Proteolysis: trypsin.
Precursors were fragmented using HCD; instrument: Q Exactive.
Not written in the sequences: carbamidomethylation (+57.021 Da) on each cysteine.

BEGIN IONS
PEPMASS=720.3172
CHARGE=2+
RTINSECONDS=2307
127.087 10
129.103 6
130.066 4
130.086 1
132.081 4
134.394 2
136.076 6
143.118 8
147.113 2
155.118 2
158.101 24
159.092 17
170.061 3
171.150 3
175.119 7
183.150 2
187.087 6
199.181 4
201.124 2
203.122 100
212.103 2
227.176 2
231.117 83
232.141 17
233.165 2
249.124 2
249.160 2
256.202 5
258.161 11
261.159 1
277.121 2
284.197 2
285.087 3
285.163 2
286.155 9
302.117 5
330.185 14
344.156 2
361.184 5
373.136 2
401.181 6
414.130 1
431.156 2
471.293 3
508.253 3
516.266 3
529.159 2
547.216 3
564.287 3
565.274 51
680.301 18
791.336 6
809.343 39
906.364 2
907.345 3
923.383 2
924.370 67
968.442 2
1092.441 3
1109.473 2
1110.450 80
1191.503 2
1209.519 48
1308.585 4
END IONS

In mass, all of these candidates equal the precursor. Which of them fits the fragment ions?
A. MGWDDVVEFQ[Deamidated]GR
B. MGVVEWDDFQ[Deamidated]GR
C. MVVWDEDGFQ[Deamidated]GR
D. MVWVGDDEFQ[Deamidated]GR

Answer: C
Per candidate, the matched b and y ions number 5 for A, 6 for B, 14 for C and 9 for D.

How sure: near certain, 99%
Fragment ions: y1 (175.119) | y2 (232.141) | y3 (361.184) | y4 (508.253) | y5 (565.274) | y6 (680.301) | y7 (809.343) | y8 (924.370) | y9 (1110.450) | y10 (1209.519) | y11 (1308.585) | b2 (231.117) | b3 (330.185) | b4 (516.266) | y3-NH3 (344.156) | y7-H2O (791.336) | y8-H2O (906.364) | y8-NH3 (907.345) | y9-H2O (1092.441) | y9-NH3++ (547.216) | y10-H2O (1191.503) | a2 (203.122) | int. FQ[Deamidated]-CO (249.124) | int. VW-CO (258.161) | int. FQ[Deamidated] (277.121) | int. VW (286.155) | int. WD (302.117) | int. VWD (401.181) | int. WDE (431.156) | W immonium (159.092)